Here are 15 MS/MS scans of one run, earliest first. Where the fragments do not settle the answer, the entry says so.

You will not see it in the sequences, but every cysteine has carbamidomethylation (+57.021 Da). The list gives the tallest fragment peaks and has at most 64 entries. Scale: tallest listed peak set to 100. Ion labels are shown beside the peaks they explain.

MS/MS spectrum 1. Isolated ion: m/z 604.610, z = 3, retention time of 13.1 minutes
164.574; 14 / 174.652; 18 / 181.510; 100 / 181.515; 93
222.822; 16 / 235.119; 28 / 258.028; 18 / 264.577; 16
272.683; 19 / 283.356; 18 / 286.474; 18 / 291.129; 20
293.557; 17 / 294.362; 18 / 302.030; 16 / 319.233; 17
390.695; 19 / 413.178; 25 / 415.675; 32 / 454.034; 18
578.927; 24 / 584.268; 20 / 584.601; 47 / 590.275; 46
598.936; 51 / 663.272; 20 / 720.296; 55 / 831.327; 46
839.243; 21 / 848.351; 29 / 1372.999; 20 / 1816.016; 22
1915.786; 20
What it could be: unassigned
Neutral mass: 1810.808 Da

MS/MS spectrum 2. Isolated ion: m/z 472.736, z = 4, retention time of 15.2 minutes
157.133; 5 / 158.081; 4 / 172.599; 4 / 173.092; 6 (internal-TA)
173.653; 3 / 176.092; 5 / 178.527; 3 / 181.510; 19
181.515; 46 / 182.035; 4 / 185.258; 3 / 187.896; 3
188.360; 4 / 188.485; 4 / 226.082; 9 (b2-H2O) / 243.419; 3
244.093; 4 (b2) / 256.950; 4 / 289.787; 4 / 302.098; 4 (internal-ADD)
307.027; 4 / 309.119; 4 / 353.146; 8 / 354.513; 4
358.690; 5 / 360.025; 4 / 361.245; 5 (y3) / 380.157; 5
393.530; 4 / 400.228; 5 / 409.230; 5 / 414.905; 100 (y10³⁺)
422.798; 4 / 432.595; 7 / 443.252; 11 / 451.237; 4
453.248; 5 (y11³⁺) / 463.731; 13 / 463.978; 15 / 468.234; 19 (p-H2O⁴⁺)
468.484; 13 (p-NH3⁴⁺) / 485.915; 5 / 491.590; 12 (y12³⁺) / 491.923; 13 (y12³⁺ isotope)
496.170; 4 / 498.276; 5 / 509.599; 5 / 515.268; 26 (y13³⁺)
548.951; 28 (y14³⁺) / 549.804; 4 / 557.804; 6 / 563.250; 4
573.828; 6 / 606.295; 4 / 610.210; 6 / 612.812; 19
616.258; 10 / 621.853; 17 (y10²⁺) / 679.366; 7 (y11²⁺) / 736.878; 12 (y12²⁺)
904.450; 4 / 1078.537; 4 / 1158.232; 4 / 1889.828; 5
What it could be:
- ENTADDPKCRKPDITK	0.85
PTMs: only the fixed ones
Share of listed intensity explained: 47%
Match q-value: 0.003
From protein: UDP-glucuronate decarboxylase (CHLRE_03g169400v5, A8IEW6)
Taxon: Chlamydomonas reinhardtii
Neutral mass: 1886.915 Da

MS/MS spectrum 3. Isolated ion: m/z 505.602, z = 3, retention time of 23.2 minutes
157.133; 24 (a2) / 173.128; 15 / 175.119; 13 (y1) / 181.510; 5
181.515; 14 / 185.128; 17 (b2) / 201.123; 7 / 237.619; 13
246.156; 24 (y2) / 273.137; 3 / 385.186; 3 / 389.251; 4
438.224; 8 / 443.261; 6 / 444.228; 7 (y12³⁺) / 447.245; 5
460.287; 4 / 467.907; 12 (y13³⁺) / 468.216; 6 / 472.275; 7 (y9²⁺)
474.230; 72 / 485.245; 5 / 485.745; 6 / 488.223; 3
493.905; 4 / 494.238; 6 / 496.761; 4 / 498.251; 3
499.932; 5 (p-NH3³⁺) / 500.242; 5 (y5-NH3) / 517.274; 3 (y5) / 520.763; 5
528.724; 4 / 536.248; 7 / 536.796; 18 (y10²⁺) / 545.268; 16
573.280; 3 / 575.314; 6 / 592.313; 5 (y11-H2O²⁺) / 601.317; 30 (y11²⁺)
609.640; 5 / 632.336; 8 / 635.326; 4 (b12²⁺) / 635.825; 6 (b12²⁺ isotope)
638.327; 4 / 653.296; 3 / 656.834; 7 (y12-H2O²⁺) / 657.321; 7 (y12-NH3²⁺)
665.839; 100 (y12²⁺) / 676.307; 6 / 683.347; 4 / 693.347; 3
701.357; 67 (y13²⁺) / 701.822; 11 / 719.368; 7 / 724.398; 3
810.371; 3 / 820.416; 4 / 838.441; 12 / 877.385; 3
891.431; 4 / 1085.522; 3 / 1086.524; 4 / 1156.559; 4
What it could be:
- LAEEEAKRAAAEAR	0.98
PTMs: none
Share of listed intensity explained: 52%
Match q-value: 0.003
From protein: Axonemal inner arm dynein I1/f subunit (FAP120, A8I2N3)
Taxon: Chlamydomonas reinhardtii
Neutral mass: 1513.784 Da
Probably mixed in: SIKNPPSNMAPSDR (3+), giving b2 201.123 | b4 443.261 | y4 474.230 | y5 545.268 | y6 676.307 | b7 724.398 | b8 838.441 | y8 877.385

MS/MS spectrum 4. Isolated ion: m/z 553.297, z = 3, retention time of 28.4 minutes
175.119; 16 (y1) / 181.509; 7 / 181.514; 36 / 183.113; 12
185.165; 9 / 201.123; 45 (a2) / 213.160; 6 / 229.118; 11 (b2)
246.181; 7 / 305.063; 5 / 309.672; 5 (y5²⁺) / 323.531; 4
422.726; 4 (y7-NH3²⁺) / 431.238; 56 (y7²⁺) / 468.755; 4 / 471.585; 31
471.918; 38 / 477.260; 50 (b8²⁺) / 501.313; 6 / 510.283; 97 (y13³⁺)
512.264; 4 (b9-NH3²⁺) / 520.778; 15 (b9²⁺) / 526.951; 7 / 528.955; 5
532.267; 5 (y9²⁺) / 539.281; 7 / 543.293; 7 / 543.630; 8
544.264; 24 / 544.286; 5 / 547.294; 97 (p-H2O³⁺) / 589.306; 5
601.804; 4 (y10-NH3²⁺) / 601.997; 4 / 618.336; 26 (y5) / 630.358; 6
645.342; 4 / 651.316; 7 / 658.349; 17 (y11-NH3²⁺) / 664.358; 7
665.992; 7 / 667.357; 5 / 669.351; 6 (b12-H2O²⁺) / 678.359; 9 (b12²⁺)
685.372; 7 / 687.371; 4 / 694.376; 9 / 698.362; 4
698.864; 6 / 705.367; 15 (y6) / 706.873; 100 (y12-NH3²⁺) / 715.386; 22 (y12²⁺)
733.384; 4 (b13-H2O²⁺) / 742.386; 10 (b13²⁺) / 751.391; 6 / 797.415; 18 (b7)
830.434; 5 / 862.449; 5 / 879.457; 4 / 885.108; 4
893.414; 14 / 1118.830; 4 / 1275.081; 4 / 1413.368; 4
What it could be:
- EVPLRSDRSPAFQR	0.95
PTMs: none
Share of listed intensity explained: 64%
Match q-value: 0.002
From protein: PLAT domain-containing protein (CHLRE_03g166800v5, A0A2K3DWS6)
Taxon: Chlamydomonas reinhardtii
Neutral mass: 1656.869 Da

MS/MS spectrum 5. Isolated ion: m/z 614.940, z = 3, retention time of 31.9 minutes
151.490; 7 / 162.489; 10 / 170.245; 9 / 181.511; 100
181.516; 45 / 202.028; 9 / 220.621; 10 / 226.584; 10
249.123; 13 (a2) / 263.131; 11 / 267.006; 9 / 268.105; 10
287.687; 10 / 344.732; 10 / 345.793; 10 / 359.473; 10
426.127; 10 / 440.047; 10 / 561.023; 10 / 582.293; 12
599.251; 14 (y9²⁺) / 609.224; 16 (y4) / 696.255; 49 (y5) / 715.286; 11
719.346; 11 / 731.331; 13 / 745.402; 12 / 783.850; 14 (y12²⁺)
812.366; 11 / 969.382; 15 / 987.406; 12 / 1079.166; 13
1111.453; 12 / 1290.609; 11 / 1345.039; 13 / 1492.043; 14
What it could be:
- EFQQLKNCVSCCNR	0.90
PTMs: only the fixed ones
Share of listed intensity explained: 19%
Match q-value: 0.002
Neutral mass: 1841.798 Da

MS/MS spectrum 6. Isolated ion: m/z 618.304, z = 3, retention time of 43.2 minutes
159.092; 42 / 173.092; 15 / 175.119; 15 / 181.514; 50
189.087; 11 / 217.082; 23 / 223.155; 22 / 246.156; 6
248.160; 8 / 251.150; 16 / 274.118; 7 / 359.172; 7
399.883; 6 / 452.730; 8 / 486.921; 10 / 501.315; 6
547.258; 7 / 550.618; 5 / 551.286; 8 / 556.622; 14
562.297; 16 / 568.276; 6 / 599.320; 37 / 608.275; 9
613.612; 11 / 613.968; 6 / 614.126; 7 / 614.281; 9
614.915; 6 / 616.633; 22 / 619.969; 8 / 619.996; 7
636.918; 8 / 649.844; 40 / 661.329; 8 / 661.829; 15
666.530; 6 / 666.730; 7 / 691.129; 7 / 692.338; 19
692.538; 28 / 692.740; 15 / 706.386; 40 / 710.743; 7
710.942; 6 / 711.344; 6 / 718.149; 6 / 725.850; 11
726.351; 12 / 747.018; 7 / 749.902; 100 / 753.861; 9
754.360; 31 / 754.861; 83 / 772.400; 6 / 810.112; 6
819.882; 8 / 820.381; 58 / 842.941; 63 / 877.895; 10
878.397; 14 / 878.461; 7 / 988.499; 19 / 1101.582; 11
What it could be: unknown
Neutral mass: 1851.890 Da

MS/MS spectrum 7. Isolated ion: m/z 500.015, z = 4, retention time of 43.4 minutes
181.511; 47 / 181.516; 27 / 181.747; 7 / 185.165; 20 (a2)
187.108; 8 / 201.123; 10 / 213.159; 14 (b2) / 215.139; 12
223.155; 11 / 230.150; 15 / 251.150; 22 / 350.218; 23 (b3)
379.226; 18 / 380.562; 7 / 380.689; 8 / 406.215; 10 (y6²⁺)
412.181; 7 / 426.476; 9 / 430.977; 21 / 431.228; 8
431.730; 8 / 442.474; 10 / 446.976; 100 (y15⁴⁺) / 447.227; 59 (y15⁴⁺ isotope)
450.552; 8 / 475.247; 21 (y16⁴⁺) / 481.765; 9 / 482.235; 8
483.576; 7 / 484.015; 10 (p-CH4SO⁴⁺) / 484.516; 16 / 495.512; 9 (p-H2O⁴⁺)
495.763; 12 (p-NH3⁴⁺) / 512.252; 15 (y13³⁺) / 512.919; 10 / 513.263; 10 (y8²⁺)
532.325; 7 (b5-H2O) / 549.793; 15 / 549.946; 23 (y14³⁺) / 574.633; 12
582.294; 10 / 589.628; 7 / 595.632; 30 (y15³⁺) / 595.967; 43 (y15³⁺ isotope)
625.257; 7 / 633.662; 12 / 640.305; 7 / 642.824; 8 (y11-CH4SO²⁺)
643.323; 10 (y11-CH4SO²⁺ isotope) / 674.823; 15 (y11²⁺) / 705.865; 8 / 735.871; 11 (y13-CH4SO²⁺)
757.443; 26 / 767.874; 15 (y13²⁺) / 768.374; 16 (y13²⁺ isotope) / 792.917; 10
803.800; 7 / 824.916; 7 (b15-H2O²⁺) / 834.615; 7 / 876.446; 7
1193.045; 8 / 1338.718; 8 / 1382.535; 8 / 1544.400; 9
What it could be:
- VLHLSVADHVDM(ox)LYGRR	0.85
PTMs: oxidation on M12
Share of listed intensity explained: 50%
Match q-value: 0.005
From protein: FAD-binding FR-type domain-containing protein (CHLRE_09g401515v5, A0A2K3DF08)
Taxon: Chlamydomonas reinhardtii
Neutral mass: 1996.031 Da

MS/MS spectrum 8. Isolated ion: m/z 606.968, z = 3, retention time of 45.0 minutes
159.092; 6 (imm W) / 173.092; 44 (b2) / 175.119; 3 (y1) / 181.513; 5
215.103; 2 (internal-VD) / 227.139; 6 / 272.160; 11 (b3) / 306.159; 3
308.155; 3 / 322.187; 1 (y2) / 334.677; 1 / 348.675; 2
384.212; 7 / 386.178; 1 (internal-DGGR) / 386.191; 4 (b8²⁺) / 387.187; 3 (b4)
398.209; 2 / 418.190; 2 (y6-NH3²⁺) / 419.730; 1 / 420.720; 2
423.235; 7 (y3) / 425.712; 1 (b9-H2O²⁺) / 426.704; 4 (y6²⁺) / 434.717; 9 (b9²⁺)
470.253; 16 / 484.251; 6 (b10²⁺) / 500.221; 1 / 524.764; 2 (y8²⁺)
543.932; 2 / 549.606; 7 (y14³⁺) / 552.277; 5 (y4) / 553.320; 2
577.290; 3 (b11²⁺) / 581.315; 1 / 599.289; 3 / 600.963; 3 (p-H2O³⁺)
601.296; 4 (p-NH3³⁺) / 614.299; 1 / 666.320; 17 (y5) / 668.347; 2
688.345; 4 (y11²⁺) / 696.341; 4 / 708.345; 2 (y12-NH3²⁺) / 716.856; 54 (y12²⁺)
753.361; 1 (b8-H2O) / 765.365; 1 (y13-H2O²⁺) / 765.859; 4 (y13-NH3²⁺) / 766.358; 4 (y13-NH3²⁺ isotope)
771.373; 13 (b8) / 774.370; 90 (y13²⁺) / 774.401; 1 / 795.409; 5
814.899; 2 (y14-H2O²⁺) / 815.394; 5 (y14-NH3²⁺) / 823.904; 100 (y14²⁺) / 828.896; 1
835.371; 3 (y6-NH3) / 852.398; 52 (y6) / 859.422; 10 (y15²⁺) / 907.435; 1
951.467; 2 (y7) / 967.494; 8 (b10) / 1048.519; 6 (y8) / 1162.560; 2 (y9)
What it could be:
- TAVDGGRNPVWNETFR	0.99
PTMs: none
Share of listed intensity explained: 88%
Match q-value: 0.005
Neutral mass: 1817.882 Da

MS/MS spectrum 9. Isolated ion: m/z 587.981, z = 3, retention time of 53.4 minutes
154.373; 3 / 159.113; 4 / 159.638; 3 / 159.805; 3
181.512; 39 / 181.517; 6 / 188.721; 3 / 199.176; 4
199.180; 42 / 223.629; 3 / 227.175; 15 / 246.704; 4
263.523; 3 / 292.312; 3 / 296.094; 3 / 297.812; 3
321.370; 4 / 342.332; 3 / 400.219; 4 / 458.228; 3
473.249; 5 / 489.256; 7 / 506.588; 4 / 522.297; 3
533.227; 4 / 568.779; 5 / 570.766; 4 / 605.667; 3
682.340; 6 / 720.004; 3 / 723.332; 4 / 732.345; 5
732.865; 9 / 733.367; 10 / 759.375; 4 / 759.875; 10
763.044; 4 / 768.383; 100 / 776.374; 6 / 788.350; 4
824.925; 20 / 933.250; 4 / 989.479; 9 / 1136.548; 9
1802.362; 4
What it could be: unidentified
Neutral mass: 1760.921 Da

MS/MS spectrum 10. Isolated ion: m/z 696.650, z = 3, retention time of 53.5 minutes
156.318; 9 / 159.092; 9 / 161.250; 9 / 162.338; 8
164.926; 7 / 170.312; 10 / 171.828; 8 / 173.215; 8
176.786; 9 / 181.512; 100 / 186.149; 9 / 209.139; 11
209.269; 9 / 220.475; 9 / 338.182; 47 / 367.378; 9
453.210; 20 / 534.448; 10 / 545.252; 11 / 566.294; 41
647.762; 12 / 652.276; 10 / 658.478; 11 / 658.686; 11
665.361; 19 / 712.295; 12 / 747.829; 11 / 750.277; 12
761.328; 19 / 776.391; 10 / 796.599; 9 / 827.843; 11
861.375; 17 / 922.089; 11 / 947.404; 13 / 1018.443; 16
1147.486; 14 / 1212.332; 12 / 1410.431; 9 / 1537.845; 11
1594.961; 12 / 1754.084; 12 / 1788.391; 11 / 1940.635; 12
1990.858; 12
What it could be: no peptide assigned
Neutral mass: 2086.928 Da
Seems to contain ions of: MQREWESAEM(ox)QVLDYR (3+), giving y2 338.182 | y3 453.210 | b4 545.252 | y4 566.294 | y5 665.361 | b7 947.404 | b8 1018.443 | b9 1147.486

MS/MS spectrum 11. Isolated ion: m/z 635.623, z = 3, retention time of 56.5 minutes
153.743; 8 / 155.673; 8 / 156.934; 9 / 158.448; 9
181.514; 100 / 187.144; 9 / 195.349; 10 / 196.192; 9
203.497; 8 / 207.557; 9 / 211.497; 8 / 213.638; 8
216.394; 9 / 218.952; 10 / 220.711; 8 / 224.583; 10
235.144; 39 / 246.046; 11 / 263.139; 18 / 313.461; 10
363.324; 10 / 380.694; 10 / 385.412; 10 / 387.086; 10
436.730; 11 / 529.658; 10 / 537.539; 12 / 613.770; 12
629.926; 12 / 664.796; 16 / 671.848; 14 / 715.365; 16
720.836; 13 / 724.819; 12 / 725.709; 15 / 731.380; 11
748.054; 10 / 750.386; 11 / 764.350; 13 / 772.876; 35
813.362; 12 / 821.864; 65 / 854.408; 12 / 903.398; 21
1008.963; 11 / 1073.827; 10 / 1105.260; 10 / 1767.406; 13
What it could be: no reliable match
Neutral mass: 1903.847 Da

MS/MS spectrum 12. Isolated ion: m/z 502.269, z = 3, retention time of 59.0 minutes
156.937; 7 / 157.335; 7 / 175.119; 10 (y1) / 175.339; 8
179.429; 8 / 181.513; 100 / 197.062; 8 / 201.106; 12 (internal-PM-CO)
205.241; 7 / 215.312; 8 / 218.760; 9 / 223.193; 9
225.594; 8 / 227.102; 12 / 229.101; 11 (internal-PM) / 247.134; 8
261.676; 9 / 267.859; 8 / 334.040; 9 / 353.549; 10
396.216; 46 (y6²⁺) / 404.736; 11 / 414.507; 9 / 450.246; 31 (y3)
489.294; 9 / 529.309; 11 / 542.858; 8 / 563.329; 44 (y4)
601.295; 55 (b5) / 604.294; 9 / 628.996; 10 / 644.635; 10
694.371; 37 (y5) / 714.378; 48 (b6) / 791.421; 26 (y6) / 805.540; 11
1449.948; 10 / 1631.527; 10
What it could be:
- SLREDIPMLFQR	0.98
PTMs: none
Share of listed intensity explained: 49%
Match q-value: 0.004
From protein: Uncharacterized protein (CHLRE_17g731100v5, A0A2K3CQZ3)
Taxon: Chlamydomonas reinhardtii
Neutral mass: 1503.785 Da

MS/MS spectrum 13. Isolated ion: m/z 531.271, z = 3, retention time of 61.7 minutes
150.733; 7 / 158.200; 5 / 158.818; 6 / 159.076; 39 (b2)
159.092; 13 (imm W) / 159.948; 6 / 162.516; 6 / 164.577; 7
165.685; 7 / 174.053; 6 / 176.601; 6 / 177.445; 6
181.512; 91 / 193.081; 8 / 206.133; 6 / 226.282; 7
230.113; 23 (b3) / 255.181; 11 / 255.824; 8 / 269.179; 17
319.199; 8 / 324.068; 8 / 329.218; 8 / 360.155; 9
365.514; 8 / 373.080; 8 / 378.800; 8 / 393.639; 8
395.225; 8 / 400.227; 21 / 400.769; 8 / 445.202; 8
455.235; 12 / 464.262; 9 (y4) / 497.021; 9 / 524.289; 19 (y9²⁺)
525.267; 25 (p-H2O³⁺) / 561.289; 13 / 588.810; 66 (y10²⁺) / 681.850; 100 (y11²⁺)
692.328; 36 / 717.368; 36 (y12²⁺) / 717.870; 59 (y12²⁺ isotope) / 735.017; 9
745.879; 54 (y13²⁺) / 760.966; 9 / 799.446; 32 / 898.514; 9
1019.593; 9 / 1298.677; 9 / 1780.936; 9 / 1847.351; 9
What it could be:
- TGAWEQALRDFAAR	0.90
PTMs: none
Share of listed intensity explained: 48%
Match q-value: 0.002
From protein: histidine kinase (CHLRE_11g467678v5, A0A2K3D7N7)
Taxon: Chlamydomonas reinhardtii
Neutral mass: 1590.791 Da
Probably mixed in: LRGLPFDVMEGDIK (3+), giving y5 561.289 | y6 692.328 | b7 799.446 | b8 898.514

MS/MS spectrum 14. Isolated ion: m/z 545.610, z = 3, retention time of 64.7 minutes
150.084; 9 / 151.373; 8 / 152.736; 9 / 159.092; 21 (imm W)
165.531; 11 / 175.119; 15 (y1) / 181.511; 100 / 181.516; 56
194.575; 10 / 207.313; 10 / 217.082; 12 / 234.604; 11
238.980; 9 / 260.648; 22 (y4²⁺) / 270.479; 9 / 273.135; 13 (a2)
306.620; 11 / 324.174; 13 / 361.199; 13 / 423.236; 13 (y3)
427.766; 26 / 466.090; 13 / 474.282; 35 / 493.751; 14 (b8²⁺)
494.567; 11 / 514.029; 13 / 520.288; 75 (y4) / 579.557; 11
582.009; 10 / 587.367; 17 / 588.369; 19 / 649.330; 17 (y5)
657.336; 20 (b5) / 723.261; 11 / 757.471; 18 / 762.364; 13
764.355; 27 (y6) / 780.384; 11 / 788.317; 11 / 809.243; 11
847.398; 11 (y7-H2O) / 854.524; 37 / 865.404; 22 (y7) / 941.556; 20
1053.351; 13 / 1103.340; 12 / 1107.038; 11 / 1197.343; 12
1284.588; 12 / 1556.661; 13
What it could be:
- NWKDLLTDEPFTR	0.99
PTMs: none
Share of listed intensity explained: 29%
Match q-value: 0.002
From protein: Peptidylprolyl isomerase (CHLRE_10g457000v5, A0A2K3DBL2)
Taxon: Chlamydomonas reinhardtii
Neutral mass: 1633.808 Da
Probably mixed in: QAAHWVSPGLLLWR (3+), giving y2 361.199 | y3 474.282 | y4 587.367 | y6 757.471 | b7 780.384 | y7 854.524 | y8 941.556

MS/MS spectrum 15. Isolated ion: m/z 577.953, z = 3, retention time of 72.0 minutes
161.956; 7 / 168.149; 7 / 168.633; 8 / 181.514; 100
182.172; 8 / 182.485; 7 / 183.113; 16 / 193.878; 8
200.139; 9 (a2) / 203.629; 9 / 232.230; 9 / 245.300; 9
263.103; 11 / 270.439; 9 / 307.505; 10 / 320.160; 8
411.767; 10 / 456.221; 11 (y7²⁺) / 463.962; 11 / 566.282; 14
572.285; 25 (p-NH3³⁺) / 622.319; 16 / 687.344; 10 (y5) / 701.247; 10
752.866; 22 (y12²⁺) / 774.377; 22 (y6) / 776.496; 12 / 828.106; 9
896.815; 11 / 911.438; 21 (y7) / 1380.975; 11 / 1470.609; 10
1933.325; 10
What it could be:
- QVFDAFLHSFTTYR	0.90
PTMs: none
Share of listed intensity explained: 26%
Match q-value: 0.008
From protein: Translin-associated factor X-interacting protein 1 N-terminal domain-containing protein (CHLRE_10g441900v5, A0A2K3DAK4)
Taxon: Chlamydomonas reinhardtii
Neutral mass: 1730.837 Da

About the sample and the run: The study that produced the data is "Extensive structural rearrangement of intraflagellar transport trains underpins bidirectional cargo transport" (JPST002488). This sample is of Chlamydomonas reinhardtii origin. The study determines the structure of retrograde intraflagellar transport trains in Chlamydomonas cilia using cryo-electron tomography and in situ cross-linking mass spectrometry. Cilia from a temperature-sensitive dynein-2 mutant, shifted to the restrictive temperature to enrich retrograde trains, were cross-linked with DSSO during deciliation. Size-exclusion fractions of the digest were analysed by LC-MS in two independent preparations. Digestion of the proteins employed trypsin. What were the spectra measured on? Orbitrap Eclipse.